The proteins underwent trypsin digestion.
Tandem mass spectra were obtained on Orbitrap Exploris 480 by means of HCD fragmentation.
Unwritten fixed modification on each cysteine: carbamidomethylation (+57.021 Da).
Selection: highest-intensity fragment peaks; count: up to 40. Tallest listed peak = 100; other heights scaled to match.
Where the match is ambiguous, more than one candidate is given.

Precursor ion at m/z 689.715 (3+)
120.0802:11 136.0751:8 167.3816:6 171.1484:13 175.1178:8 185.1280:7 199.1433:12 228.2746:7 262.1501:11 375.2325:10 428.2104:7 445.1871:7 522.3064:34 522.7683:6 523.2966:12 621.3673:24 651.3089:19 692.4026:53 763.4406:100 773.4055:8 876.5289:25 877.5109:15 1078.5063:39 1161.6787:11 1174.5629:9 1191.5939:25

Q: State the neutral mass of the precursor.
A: 2066.123 Da, found by subtracting 1.00728 from the m/z and multiplying the difference by 3.

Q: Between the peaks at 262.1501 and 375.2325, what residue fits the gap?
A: Gap of 113.0824 observed, consistent with residue mass 113.0841 for leucine or isoleucine (L/I).

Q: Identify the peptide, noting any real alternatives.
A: VVDNPPNGLGDLIAAVFLSR, 0.99

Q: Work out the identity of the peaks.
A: y7+ 763.4406; y6+ 692.4026; b11+ 1078.5063; y4+ 522.3064; b12+ 1191.5939; y8+ 876.5289; y5+ 621.3673; a2+ 171.1484; b2+ 199.1433; y2+ 262.1501; Imm-F 120.0802; y3+ 375.2325; b12-NH3+ 1174.5629; y1+ 175.1178; b4+ 428.2104; internal IA 185.1280

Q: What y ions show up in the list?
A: y1, y2, y3, y4, y5, y6, y7 and y8.

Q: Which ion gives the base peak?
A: Identity of m/z 763.4406: y7+ - the last 7 residues (AAVFLSR), charge 1+.

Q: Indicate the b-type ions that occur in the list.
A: b2, b4, b11 and b12.

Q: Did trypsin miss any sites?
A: No missed sites.